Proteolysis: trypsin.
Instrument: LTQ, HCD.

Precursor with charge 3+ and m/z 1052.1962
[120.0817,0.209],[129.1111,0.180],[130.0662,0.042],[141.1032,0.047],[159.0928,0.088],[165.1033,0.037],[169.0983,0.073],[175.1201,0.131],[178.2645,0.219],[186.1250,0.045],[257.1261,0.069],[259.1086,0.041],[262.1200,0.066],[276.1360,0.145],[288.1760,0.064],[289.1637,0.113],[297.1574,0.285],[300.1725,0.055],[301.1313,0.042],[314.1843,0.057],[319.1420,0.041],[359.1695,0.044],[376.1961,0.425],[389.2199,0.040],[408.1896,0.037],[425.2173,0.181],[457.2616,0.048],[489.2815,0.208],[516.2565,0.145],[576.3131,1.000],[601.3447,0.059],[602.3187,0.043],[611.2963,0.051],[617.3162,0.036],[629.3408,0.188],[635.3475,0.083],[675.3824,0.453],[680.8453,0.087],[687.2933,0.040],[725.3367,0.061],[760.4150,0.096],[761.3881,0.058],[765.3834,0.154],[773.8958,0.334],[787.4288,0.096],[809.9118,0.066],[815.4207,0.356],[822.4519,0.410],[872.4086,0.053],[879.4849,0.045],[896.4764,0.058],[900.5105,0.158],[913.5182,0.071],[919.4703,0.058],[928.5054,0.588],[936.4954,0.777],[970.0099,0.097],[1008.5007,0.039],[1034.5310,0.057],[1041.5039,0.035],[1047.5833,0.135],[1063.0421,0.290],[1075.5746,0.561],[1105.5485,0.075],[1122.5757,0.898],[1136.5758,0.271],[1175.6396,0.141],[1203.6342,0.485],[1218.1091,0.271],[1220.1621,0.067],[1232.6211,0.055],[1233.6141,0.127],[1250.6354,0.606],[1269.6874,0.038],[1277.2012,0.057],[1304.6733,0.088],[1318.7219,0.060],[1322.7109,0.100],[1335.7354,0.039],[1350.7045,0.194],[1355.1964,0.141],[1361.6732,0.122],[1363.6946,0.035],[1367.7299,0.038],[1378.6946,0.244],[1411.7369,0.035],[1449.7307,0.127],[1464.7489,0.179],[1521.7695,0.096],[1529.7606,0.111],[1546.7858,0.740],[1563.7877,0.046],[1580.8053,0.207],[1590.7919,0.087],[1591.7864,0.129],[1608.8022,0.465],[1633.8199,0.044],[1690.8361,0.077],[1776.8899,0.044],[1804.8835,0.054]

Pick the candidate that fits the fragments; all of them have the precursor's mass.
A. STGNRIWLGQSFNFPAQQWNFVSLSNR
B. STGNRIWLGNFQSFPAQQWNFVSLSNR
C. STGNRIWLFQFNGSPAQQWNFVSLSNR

C fits best.

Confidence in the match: 99%
Matched peaks:
imm(F)	120.0817
internal-PA-CO	141.1032
imm(W)	159.0928
internal-PA	169.0983
y1+	175.1201
internal-QQ	257.1261
internal-FN	262.1200
internal-FQ	276.1360
y2+	289.1637
internal-PAQ	297.1574
internal-IW	300.1725
internal-WN	301.1313
internal-FNG	319.1420
y3-NH3+	359.1695
y3+	376.1961
internal-LFQ	389.2199
internal-PAQQ	425.2173
y4+	489.2815
b5+	516.2565
y5+	576.3131
a6+	601.3447
b10++	602.3187
internal-PAQQW	611.2963
b6+	629.3408
y6+	675.3824
y11-H2O++	680.8453
internal-PAQQWN	725.3367
b13++	761.3881
y13-NH3++	765.3834
y13++	773.8958
a7+	787.4288
b7+	815.4207
y7+	822.4519
a8+	900.5105
y8-NH3+	919.4703
b8+	928.5054
y8+	936.4954
b18-NH3++	1008.5007
a9+	1047.5833
b9+	1075.5746
y9-NH3+	1105.5485
y9+	1122.5757
a10+	1175.6396
b10+	1203.6342
y10-H2O+	1232.6211
y10-NH3+	1233.6141
y10+	1250.6354
a11+	1322.7109
b11+	1350.7045
y11-NH3+	1361.6732
y11+	1378.6946
y12+	1449.7307
b12+	1464.7489
b13+	1521.7695
y13-NH3+	1529.7606
y13+	1546.7858
a14+	1580.8053
b14-H2O+	1590.7919
b14-NH3+	1591.7864
b14+	1608.8022
y14+	1633.8199
y15+	1690.8361
b16+	1776.8899
y16+	1804.8835